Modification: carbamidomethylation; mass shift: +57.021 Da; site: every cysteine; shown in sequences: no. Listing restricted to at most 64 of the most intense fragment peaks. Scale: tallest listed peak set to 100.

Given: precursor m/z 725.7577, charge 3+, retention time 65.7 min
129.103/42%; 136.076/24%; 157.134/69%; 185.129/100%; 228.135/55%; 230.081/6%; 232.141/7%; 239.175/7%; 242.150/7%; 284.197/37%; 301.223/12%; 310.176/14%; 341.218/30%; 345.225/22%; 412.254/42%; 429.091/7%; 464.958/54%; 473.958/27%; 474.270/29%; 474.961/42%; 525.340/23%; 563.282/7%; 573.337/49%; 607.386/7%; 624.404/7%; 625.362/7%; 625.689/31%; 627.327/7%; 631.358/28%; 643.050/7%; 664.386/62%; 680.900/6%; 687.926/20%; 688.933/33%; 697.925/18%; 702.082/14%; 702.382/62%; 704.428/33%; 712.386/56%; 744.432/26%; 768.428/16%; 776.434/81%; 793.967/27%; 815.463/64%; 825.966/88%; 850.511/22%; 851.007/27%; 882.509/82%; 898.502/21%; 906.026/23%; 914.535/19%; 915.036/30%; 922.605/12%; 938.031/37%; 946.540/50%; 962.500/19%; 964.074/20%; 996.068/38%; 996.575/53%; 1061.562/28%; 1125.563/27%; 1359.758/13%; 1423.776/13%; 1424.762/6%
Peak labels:
  185.129 b2
  825.966 y14^2
  882.509 y15^2
  776.434 y13^2
  157.134 a2
  815.463 y7
  664.386 y17^3
  702.382 y6
  712.386 y12^2
  228.135 int(VQ)
  996.575 y17^2 isotope
  946.540 y16^2
  573.337 y5
  412.254 b4
  996.068 y17^2
  938.031 y16-NH3^2
  284.197 b3
  704.428 prec-CH4SO^3
  915.036 y16-CH4SO^2 isotope
  341.218 int(LVQ)
  474.270 y4
  631.358 y16^3
  1061.562 y9-CH4SO
  793.967 y14-CH4SO^2
  1125.563 y9
  851.007 y15-CH4SO^2 isotope
  744.432 y13-CH4SO^2
  136.076 Imm-Y
  525.340 b5
  345.225 y3
  850.511 y15-CH4SO^2
  898.502 y8-CH4SO
  964.074 y17-CH4SO^2
  962.500 y8
  914.535 y16-CH4SO^2
  702.082 y18^3
  1423.776 y12
  1359.758 y12-CH4SO
  922.605 b9
  242.150 int(QI)
  624.404 b6
  232.141 y2
  627.327 y10^2
  607.386 b11^2
  563.282 y9^2
  680.900 b12^2
Best candidate: ALVQIVKGLKYM(+15.99)LEVEIGR
How sure: 99%
Modified residues: oxidation on M12 | Calculated mass: 2174.2497 Da | Precursor error: +0.7 ppm | Explained intensity: 81% | Protein match: Cystatin-F (CST7, O76096) | Location: 78-96 | Taxon: Homo sapiens | Observed mass: 2174.251 Da | Order not fixed by the main ion series: G8-L9, G18-R19

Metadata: Species: Homo sapiens. Digestion enzyme: trypsin. Peptide fragmentation: HCD.